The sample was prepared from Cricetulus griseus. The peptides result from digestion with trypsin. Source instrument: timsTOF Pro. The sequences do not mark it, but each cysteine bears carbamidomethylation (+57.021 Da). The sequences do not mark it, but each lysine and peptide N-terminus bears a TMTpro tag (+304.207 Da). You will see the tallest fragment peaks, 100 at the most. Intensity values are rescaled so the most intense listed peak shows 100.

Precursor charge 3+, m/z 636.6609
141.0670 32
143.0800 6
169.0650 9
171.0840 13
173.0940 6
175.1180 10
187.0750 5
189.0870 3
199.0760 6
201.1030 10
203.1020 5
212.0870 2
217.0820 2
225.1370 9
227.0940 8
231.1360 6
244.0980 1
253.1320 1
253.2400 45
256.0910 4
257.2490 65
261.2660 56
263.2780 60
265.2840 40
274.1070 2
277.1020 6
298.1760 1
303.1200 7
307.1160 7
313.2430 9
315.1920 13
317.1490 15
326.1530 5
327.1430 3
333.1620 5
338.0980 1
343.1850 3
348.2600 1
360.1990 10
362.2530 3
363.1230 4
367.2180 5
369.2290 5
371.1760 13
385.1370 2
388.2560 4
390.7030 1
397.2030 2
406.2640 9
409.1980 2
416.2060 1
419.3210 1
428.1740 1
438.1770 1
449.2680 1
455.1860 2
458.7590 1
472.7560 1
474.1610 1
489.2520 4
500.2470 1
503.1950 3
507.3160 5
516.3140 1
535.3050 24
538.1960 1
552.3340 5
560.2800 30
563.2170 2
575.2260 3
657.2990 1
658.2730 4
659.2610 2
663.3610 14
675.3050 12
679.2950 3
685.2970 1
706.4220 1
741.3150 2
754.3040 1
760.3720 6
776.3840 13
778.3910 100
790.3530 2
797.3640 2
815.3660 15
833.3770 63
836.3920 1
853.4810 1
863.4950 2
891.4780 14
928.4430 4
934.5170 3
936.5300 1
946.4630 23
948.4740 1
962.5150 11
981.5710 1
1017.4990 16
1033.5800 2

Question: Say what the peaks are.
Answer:
y1 +R	175.1180
y3 +GQ	360.1990
y5 +AE	560.2800
y6 +D	675.3050
y8 +GT	833.3770
y9 +L	946.4630
y10 +A	1017.4990
b1 +T	406.2640
b2 +E	535.3050
b3 +Q	663.3610
b4 +D	778.3910
b5 +L	891.4780
b6 +A	962.5150
y6-H2O	657.2990
y6-NH3	658.2730
y8-H2O	815.3660
y9-H2O	928.4430
y10-H2O 2+	500.2470
b4-H2O	760.3720
a2	507.3160
a6	934.5170

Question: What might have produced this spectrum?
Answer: TEQDLALGTDAEGQR (confidence 99%)

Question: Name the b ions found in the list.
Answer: b1, b2, b3, b4, b5 and b6.

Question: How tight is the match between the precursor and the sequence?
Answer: Calculation gives m/z 636.6592, hence an error of +2.7 ppm.